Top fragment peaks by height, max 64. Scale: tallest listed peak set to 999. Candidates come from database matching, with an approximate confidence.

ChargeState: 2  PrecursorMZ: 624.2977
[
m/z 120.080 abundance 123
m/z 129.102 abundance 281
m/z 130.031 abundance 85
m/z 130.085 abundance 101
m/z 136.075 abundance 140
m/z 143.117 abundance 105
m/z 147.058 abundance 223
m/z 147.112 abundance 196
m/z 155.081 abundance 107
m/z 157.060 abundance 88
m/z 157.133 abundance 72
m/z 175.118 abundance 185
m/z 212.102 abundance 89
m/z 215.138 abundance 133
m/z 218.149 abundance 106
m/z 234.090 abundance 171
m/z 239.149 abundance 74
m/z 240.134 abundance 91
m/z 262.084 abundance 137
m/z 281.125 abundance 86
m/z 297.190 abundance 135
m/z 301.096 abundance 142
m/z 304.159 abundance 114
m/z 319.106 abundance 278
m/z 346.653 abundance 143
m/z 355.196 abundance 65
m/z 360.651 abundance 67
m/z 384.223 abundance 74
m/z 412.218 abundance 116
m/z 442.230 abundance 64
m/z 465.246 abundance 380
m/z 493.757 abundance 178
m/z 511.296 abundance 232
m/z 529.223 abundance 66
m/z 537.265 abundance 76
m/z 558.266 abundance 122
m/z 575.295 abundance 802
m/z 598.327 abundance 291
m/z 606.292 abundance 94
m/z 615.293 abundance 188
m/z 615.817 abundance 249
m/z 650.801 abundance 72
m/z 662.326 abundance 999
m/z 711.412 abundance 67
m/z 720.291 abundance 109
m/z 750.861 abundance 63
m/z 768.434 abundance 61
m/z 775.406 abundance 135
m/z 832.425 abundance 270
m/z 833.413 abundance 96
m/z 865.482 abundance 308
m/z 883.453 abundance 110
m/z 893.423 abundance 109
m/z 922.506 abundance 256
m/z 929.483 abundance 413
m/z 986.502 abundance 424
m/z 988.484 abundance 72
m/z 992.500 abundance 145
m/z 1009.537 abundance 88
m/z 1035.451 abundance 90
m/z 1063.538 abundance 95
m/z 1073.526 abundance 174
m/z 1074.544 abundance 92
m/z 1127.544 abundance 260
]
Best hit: C[Propionamide]SGPGLSPGM[Oxidation]VR
Confidence: moderate, 70%
Not ruled out: C[Propionamide]SGPGLSP[Oxidation]GMVR (very weak, 20%)
Too few site-determining ions to place the modification firmly.
Protein match: Filamin-A (FLNA, P21333)
Ion assignments (first sequence): 662.326 = y6; 575.295 = y5; 986.502 = y10; 929.483 = y9; 465.246 = y9^2; 865.482 = y9-CH4SO; 598.327 = y6-CH4SO; 319.106 = b3; 832.425 = y8; 922.506 = y10-CH4SO; 511.296 = y5-CH4SO; 147.058 = a1; 615.293 = precursor-H2O^2; 175.118 = y1; 493.757 = y10^2; 1073.526 = y11; 234.090 = a2; 301.096 = b3-H2O; 262.084 = b2; 775.406 = y7; 558.266 = y5-NH3; 155.081 = int. GP; 212.102 = int. GPG; 1009.537 = y11-CH4SO; 537.265 = y11^2; 711.412 = y7-CH4SO; 355.196 = int. PGLS; 768.434 = y8-CH4SO

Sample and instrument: The biological material was derived from Homo sapiens. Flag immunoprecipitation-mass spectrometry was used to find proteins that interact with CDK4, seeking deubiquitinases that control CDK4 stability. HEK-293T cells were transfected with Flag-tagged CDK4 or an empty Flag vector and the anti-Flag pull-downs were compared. The digest was prepared with trypsin. Fragment spectra were generated by HCD and measured on Orbitrap Fusion Lumos.